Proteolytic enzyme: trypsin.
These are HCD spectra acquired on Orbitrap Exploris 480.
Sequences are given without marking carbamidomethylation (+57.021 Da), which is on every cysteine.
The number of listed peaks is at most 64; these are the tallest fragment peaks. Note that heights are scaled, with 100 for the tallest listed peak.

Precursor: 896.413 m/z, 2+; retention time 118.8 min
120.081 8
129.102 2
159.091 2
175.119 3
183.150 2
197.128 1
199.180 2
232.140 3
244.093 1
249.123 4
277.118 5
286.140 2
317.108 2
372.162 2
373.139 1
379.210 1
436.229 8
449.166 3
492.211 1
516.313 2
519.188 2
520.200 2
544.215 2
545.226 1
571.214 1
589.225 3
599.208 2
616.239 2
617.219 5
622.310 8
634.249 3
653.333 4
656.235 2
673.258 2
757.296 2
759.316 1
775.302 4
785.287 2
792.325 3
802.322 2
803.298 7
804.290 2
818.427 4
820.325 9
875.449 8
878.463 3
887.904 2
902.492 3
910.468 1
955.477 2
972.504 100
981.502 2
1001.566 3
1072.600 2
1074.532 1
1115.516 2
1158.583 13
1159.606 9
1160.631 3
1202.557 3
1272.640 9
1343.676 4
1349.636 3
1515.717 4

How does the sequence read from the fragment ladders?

Precursor (2+) at m/z 896.413: neutral mass 1790.811 Da.

y ladder (C-terminus first), start = water + proton (19.018):
y1 175.119: +156.101 = R
y2 232.140: +57.021 = G
y3 379.210: +147.070 = F
y4 436.229: +57.019 = G
y5 622.310: +186.081 = W
y7 818.427: +196.117 = a gap consistent with P + V
y8 875.449: +57.022 = G
y9 972.504: +97.055 = P
y10 1158.583: +186.079 = W
y11 1272.640: +114.057 = N
y12 1343.676: +71.036 = A
y14 1515.717: +172.041 = a gap consistent with D + G
Gap between the last y ion and the whole peptide (MH+): 276.10 = a gap consistent with E + F

The b-ion series, read from the N-terminus, with a start of 1.007 (one proton):
b2 277.118: +276.111 = a gap consistent with E + F
b4 449.166: +172.048 = a gap consistent with D + G
b5 520.200: +71.034 = A
b6 634.249: +114.049 = N
b7 820.325: +186.076 = W

From these steps alone: [gap 276.111][gap 172.048]ANWPG[gap 196.117]WGFGR.

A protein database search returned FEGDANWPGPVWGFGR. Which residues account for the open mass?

276.111 = FE (calculated 276.111)
172.048 = GD (calculated 172.048)
196.117 = PV (calculated 196.121)
The whole peptide comes to 1790.817 Da, against 1790.811 measured.

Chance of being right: 99%
Fragment annotation:
* 120.081 = imm. F
* 159.091 = imm. W
* 175.119 = y1
* 197.128 = internal-PV
* 232.140 = y2
* 244.093 = internal-GDA
* 249.123 = a2
* 277.118 = b2
* 379.210 = y3
* 436.229 = y4
* 449.166 = b4
* 492.211 = a5
* 520.200 = b5
* 616.239 = b6-H2O
* 617.219 = b6-NH3
* 622.310 = y5
* 634.249 = b6
* 792.325 = a7
* 802.322 = b7-H2O
* 803.298 = b7-NH3
* 818.427 = y7
* 820.325 = b7
* 875.449 = y8
* 887.904 = precursor-NH3^2
* 955.477 = y9-NH3
* 972.504 = y9
* 1158.583 = y10
* 1272.640 = y11
* 1343.676 = y12
* 1515.717 = y14